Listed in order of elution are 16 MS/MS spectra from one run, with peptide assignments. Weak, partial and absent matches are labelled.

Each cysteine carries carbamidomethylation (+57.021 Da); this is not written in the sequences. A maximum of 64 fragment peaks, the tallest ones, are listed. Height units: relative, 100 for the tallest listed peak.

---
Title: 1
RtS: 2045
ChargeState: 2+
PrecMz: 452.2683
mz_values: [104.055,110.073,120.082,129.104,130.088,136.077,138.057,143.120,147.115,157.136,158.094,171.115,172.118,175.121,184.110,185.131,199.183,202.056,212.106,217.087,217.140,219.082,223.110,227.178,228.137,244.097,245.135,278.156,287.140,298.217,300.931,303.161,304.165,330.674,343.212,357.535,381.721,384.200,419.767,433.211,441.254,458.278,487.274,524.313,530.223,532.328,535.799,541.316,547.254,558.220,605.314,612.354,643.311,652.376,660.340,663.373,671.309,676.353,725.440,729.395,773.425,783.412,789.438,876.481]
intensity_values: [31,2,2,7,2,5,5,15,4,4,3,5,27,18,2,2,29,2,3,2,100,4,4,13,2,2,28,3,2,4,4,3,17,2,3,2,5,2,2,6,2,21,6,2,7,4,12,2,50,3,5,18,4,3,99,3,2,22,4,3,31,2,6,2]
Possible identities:
1) ILAM[Oxidation]PSVR at M+1 (probable, 85%)
2) something unlisted (outside chance, 15%)
Modifications: oxidation on M4 | Chemical formula: C39H71N11O11S | Theoretical neutral mass: 901.5055 Da | Cleavages seen: 5 of 7 | Precursor neutral mass: 902.522 Da (M+1 peak) | Residues the ladder does not order: P5-V7
Identified fragments: 104.06 = Imm-M | 199.18 = a2 | 676.35 = y6 | 458.28 = y4 | 612.35 = y6-CH4SO | 175.12 = y1 | 227.18 = b2 | 789.44 = y7 | 605.31 = y5 | 298.22 = b3 | 725.44 = y7-CH4SO | 343.21 = y3-H2O | 158.09 = y1-NH3 | 303.16 = y5 2+ | 541.32 = y5-CH4SO | 419.77 = p-CH4SO 2+ | 441.25 = y4-NH3
Probably co-isolated: MLINEER, charge 2, m/z 452.74; its peaks: 245.14 = b2 | 304.17 = y2 | 433.21 = y3 | 547.25 = y4 | 660.34 = y5 | 773.43 = y6

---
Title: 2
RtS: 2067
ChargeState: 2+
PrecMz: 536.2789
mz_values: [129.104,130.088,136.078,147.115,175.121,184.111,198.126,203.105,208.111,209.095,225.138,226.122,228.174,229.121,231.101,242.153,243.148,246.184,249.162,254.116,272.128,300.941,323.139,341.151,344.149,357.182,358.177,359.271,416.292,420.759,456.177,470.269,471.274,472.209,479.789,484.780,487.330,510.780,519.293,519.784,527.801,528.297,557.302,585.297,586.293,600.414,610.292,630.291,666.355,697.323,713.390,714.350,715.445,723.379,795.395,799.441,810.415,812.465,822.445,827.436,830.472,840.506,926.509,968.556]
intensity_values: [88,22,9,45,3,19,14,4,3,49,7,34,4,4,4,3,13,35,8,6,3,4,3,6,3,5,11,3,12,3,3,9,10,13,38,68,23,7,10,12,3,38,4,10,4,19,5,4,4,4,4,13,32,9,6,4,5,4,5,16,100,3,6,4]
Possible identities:
1) LYEYVQEK (outside chance, 35%)
2) something unlisted (favoured, 65%)
Precursor neutral mass: 1070.543 Da
Identified fragments: 147.12 = y1 | 130.09 = y1-NH3 | 136.08 = Imm-Y | 249.16 = a2 | 795.40 = y6 | 666.36 = y5

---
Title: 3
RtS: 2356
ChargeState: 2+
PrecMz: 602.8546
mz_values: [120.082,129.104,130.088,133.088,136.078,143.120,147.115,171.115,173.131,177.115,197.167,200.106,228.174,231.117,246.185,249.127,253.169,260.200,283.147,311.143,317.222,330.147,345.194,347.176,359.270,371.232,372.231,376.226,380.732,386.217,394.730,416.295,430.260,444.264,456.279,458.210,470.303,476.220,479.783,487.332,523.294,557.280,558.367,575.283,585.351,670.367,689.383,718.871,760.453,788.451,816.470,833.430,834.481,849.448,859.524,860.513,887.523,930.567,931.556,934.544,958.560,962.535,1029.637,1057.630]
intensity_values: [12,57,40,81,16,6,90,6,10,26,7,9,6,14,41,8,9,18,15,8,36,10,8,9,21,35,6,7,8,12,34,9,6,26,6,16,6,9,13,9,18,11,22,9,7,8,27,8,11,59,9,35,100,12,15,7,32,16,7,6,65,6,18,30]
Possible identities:
1) KEIEFLQGIK (uncertain, 55%)
2) something unlisted (uncertain, 45%)
Precursor neutral mass: 1203.695 Da
Identified fragments: 834.48 = y7 | 147.12 = y1 | 129.10 = y1-H2O | 130.09 = y1-NH3 | 317.22 = y3 | 371.23 = b3 | 558.37 = y5 | 260.20 = y2 | 120.08 = Imm-F | 816.47 = y7-H2O
Probably co-isolated: LRGTFNVVAVK, charge 2, m/z 602.37; its peaks: 246.19 = y2 | 689.38 = b6 | 788.45 = b7 | 887.52 = b8 | 934.54 = y9 | 958.56 = b9 | 1057.63 = b10

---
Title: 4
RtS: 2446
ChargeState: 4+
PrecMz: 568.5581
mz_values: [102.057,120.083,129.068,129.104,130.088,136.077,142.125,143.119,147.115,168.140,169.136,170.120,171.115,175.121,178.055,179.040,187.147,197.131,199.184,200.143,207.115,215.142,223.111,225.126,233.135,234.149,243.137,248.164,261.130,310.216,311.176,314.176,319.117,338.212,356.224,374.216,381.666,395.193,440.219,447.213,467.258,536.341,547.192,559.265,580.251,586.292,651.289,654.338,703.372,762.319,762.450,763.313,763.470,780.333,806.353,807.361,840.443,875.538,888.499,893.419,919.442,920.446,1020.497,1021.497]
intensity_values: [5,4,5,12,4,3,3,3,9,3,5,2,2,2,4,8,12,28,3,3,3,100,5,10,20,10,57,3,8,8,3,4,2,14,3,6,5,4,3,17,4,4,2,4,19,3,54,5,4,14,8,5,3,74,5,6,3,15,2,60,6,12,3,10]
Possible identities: none found
Precursor neutral mass: 2270.203 Da

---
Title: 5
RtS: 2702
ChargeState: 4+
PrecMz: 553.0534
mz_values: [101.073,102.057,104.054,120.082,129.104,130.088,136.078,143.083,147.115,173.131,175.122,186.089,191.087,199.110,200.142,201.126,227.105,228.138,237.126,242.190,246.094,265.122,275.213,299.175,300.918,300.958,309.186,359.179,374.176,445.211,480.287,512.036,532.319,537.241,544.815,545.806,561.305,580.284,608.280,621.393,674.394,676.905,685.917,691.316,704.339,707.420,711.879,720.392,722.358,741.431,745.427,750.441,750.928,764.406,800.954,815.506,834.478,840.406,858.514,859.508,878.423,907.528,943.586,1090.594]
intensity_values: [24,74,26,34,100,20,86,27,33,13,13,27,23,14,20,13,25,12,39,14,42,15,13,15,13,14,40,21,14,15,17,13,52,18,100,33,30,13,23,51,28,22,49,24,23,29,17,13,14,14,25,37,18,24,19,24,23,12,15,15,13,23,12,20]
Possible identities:
1) LSHPDATVIGQPFSNLADAKK (probable, 90%)
2) YPEFATEEGQLKGIEQLKK at M+1 (outside chance, 5%)
Another sequence also explains some of the peaks.
Modifications: none | Chemical formula: C98H157N27O31 | Theoretical neutral mass: 2208.1539 Da | Mass error: +13.8 ppm | Cleavages seen: 6 of 20 | Precursor neutral mass: 2208.184 Da | Residues the ladder does not order: L1-S2, H3-T7, V8-Q11, P12-L16, A17-A19
Identified fragments (top candidate): 129.10 = y1-H2O | 532.32 = y5 | 120.08 = Imm-F | 147.12 = y1 | 545.81 = y10 2+ | 101.07 = Imm-Q | 704.34 = b7-H2O | 130.09 = y1-NH3 | 741.43 = y7-H2O | 722.36 = b7 | 201.13 = b2 | 275.21 = y2 | 173.13 = a2
Probably co-isolated: MNLAISEAVR, charge 2, m/z 552.31; its peaks: 175.12 = y1 | 246.09 = b2 | 359.18 = b3 | 561.31 = y5 | 674.39 = y6 | 745.43 = y7 | 858.51 = y8

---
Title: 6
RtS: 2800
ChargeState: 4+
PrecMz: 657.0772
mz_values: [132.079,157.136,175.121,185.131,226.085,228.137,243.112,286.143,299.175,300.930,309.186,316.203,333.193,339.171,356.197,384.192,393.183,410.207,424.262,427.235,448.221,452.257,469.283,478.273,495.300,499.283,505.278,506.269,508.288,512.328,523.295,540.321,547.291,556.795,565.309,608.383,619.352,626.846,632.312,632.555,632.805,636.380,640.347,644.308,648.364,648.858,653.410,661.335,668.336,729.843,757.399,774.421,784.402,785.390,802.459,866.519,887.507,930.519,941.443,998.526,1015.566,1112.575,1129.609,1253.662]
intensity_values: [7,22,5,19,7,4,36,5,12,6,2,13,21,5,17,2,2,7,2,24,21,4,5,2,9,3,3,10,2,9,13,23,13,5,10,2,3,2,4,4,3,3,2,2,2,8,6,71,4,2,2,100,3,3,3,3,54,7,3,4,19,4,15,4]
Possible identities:
1) VPEGFTISATSAHCPIASMYDSKR (uncertain, 60%)
2) something unlisted (uncertain, 40%)
Precursor neutral mass: 2624.280 Da
Identified fragments: 175.12 = y1 | 668.34 = y5 | 941.44 = y17 2+ | 505.28 = y4 | 729.84 = b14 2+
Probably co-isolated: ALNQLINVDGTR, charge 2, m/z 657.37; its peaks: 185.13 = b2 | 299.18 = b3 | 333.19 = y3 | 427.24 = b4 | 448.22 = y4 | 540.32 = b5 | 547.29 = y5 | 661.34 = y6 | 774.42 = y7 | 866.52 = b8 | 887.51 = y8 | 1015.57 = y9 | 1129.61 = y10

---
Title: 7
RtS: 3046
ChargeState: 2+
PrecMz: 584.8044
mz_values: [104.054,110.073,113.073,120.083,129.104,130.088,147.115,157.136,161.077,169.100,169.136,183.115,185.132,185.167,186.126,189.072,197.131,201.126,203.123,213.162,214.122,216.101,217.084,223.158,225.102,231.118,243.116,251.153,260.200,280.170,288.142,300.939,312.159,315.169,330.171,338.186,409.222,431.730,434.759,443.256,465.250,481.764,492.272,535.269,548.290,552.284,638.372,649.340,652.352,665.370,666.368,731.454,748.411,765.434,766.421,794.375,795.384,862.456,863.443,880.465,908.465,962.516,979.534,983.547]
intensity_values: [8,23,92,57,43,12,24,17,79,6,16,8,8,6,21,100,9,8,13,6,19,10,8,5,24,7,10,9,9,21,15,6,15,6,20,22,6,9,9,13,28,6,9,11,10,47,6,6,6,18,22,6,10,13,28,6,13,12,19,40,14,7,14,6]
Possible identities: unidentified
Precursor neutral mass: 1167.594 Da

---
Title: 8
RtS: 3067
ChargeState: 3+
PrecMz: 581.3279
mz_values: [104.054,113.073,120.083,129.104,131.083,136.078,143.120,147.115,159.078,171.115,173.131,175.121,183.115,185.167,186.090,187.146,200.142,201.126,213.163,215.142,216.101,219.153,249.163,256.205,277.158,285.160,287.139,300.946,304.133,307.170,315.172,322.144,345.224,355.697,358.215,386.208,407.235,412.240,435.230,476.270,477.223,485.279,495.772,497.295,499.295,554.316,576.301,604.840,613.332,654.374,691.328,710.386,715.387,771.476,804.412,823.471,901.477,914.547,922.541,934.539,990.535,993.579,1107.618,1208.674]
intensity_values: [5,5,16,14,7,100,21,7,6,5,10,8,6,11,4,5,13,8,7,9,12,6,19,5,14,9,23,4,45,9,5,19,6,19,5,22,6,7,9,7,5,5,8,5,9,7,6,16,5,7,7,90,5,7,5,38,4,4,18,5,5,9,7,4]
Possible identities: unknown
Precursor neutral mass: 1740.962 Da

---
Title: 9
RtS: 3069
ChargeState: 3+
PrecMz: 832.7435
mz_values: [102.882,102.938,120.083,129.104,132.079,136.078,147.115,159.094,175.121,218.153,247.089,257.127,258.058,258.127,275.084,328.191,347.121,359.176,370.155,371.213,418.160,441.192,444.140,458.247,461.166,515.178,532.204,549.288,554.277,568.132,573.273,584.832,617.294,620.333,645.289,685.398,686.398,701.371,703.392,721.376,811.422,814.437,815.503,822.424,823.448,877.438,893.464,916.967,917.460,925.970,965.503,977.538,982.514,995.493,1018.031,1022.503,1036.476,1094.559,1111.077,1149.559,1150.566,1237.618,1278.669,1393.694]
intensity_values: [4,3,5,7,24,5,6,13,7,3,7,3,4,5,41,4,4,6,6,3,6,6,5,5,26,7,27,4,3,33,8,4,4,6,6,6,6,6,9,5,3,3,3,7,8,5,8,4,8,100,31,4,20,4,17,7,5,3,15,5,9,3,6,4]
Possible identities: no reliable match
Precursor neutral mass: 2495.209 Da

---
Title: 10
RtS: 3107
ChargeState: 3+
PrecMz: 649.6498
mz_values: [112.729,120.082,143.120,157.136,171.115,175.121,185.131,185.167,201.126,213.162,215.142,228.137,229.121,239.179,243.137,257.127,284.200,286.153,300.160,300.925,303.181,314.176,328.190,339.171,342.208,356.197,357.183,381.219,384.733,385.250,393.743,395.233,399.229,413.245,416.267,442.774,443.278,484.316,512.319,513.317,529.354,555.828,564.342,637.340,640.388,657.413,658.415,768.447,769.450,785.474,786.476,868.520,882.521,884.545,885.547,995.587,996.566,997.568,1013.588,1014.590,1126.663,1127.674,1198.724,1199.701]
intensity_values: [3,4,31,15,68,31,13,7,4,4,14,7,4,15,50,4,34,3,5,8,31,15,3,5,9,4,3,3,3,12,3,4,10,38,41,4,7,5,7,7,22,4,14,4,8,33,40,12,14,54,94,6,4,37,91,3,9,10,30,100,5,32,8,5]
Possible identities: no peptide assigned
Precursor neutral mass: 1945.928 Da

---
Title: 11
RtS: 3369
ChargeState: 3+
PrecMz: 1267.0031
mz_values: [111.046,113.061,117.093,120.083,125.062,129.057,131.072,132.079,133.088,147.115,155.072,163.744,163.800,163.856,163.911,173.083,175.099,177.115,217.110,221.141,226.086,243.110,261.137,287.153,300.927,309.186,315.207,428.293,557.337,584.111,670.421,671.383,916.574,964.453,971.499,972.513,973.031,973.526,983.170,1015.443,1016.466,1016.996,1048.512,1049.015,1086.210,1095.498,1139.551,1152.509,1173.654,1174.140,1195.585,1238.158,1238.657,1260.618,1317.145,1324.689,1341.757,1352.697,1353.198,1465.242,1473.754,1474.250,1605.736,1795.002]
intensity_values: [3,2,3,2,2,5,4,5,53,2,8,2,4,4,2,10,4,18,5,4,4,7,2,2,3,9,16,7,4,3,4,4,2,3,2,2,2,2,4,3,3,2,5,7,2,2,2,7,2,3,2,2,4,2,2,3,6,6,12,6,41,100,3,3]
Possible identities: unassigned
Precursor neutral mass: 3797.987 Da

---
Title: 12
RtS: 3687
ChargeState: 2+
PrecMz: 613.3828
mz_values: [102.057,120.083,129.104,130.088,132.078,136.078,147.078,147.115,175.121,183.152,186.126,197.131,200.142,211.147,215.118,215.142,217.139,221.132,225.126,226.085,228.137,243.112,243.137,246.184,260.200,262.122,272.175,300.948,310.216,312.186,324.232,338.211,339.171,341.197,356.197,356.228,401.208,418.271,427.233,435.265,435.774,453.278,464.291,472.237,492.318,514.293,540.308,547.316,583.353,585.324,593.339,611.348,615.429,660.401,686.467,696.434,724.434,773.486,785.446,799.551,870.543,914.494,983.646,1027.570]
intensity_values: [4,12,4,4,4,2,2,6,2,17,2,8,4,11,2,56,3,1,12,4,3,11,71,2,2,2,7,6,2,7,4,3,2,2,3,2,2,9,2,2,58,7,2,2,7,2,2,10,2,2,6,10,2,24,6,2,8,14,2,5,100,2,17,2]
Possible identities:
1) ELLPLLESAIK (secure, 99%)
Modifications: none | Chemical formula: C57H100N12O17 | Theoretical neutral mass: 1224.7329 Da | Mass error: +14.8 ppm | Cleavages seen: 8 of 10 | Source protein: Thymidylate kinase (tmk, A0A2R8A406) | Position in protein: 22-32 | Organism: Carnobacterium divergens | Precursor neutral mass: 1224.751 Da | Residues the ladder does not order: E1-L2, S8-A9
Identified fragments: 870.54 = y8 | 243.14 = b2 | 435.77 = y8 2+ | 215.14 = a2 | 660.40 = y6 | 183.15 = internal-LP-CO | 773.49 = y7 | 225.13 = b2-H2O | 211.15 = internal-LP | 611.35 = internal-PLLESA | 547.32 = y5 | 418.27 = y4 | 453.28 = b4 | 492.32 = y9 2+ | 147.12 = y1 | 324.23 = internal-LLP | 102.06 = a1 | 130.09 = y1-NH3 | 129.10 = y1-H2O | 338.21 = b3-H2O | 540.31 = internal-PLLES | 401.21 = internal-LESA | 260.20 = y2 | 435.27 = b4-H2O
Probably co-isolated: NQIAIALTLLR, charge 2, m/z 613.40; its peaks: 175.12 = y1 | 243.11 = b2 | 356.20 = b3 | 427.23 = b4 | 615.43 = y5 | 686.47 = y6 | 799.55 = y7

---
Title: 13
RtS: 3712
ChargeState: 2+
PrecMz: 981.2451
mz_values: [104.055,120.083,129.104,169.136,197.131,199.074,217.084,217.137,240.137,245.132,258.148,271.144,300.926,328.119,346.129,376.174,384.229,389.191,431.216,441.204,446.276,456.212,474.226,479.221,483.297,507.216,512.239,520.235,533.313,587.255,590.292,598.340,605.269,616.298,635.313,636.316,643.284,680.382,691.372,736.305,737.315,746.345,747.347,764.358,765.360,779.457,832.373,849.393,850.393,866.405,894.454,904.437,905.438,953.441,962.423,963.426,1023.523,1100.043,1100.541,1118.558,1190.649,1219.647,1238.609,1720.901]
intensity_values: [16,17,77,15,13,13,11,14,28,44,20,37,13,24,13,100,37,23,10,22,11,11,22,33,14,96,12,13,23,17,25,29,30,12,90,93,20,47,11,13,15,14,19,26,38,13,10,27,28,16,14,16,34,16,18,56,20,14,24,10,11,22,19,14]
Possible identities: no confident match
Precursor neutral mass: 1960.476 Da

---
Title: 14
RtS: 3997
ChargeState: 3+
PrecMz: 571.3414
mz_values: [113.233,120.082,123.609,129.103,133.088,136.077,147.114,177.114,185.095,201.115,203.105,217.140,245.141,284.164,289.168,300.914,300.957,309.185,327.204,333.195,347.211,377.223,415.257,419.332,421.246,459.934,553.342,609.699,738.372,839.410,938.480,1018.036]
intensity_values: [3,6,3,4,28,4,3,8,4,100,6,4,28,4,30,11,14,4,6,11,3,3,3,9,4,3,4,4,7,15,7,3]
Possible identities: unidentified
Precursor neutral mass: 1711.002 Da

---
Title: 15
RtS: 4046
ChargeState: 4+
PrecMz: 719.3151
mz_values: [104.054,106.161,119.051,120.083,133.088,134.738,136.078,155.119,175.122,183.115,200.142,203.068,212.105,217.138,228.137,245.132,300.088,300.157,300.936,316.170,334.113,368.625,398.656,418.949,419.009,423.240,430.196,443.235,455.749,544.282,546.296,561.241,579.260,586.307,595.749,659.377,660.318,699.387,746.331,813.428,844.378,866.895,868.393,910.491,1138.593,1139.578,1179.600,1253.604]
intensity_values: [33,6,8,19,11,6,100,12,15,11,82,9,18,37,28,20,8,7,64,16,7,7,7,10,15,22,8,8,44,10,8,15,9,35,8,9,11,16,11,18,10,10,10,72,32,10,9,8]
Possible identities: no confident match
Precursor neutral mass: 2873.231 Da

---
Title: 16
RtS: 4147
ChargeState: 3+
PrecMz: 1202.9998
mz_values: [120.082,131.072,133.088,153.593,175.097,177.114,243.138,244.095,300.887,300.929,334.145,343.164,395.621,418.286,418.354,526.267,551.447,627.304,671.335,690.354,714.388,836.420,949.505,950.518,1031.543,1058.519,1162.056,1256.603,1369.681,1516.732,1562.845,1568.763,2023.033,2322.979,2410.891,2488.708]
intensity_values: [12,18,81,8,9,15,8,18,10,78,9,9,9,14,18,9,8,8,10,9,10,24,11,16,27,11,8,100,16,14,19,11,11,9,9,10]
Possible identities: no confident match
Precursor neutral mass: 3605.978 Da

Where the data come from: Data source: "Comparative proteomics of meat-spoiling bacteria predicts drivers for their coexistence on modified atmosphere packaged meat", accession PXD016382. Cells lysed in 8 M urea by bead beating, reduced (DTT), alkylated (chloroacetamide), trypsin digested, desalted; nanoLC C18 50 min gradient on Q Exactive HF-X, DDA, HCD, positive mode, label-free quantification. Sample details: material: bacterial cells; medium: meat simulation medium; time: exponential growth phase. The protease here was trypsin. The mass spectrometer used was Q Exactive HF-X, with HCD as the fragmentation method.